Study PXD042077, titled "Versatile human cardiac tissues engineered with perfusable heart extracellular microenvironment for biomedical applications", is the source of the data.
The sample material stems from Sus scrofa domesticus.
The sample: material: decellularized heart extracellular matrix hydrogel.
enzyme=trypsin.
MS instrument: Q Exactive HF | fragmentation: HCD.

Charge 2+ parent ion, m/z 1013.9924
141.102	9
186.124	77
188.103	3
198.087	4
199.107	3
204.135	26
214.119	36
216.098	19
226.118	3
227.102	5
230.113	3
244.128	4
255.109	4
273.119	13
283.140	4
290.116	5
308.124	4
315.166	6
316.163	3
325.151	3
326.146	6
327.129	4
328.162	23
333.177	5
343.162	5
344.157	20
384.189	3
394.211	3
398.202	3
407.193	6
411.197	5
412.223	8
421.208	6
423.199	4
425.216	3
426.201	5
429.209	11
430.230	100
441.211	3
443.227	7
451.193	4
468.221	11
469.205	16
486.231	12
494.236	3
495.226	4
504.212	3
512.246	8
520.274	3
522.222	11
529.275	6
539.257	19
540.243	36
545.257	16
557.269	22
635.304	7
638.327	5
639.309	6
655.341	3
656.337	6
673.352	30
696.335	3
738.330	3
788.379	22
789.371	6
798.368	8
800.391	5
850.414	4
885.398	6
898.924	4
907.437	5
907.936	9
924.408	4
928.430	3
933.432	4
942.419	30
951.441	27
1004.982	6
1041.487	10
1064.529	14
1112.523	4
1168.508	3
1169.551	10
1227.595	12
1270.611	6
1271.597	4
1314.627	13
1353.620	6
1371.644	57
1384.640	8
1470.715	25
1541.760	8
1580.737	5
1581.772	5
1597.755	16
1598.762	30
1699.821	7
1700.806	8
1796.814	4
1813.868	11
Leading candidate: [Carbamidomethyl]-GVNTGAVGSYIYDKDPEGK
Estimated probability: 40%
Peaks accounted for: 204.135 = y2, 333.177 = y3, 430.230 = y4, 545.257 = y5, 673.352 = y6, 788.379 = y7, 951.441 = y8, 1064.529 = y9, 1227.595 = y10, 1314.627 = y11, 1371.644 = y12, 1470.715 = y13, 1541.760 = y14, 1598.762 = y15, 1699.821 = y16, 850.414 = y16²⁺, 1813.868 = y17, 907.437 = y17²⁺, 214.119 = b2, 328.162 = b3, 429.209 = b4, 486.231 = b5, 557.269 = b6, 656.337 = b7, 800.391 = b9, 1597.755 = b15, 315.166 = y3-H2O, 412.223 = y4-H2O, 655.341 = y6-H2O, 933.432 = y8-H2O, 898.924 = y17-NH3²⁺, 411.197 = b4-H2O, 468.221 = b5-H2O, 469.205 = b5-NH3, 539.257 = b6-H2O, 540.243 = b6-NH3, 638.327 = b7-H2O, 639.309 = b7-NH3, 696.335 = b8-NH3, 1580.737 = b15-NH3, 186.124 = a2, 529.275 = a6, 1004.982 = precursor-H2O²⁺, 188.103 = internal NT-CO, 198.087 = internal NT-H2O, 199.107 = internal PE-CO, 216.098 = internal NT, 227.102 = internal PE, 230.113 = internal TGA, 244.128 = internal DK, 255.109 = internal NTG-H2O, 273.119 = internal NTG, 290.116 = internal GSY-H2O, 308.124 = internal GSY, 344.157 = internal NTGA, 407.193 = internal YDK, 421.208 = internal GSYI, 520.274 = internal IYDK, 522.222 = internal YDKD, 907.936 = y17²⁺ 13C